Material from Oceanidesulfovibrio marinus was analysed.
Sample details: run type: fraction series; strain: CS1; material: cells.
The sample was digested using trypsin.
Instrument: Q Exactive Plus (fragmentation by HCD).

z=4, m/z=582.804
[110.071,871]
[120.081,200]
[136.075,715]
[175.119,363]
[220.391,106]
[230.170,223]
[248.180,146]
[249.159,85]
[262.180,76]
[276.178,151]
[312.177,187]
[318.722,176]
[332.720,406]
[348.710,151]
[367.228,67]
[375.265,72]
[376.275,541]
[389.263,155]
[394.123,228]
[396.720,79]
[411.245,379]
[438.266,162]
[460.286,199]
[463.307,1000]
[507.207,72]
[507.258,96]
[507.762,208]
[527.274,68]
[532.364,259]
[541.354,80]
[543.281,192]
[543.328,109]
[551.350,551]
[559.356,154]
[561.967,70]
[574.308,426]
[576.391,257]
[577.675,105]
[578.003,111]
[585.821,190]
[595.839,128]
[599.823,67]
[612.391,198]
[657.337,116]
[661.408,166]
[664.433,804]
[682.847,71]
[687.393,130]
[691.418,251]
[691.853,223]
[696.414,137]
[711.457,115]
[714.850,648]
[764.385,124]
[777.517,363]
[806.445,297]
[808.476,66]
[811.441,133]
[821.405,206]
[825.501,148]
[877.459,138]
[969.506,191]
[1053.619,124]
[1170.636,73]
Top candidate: [TMT6plex]-TFENGVHALDDVNLYVHR
P(correct): 0.99
Runners-up: none close
Monoisotopic mass: 2327.1861 Da | Explained intensity: 36% | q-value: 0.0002 | Neutral mass: 2327.187 Da | Order not shown by the fragments: T1-V6
Assignments: 175.119 is y1, 312.177 is y2, 411.245 is y3, 574.308 is y4, 687.393 is y5, 877.459 is b6, 507.762 is b7^2, 543.281 is b8^2, 599.823 is b9^2, 657.337 is b10^2, 714.850 is b11^2, 764.385 is b12^2, 821.405 is b13^2, 110.071 is imm H, 120.081 is imm F, 136.075 is imm Y, 230.170 is intact tag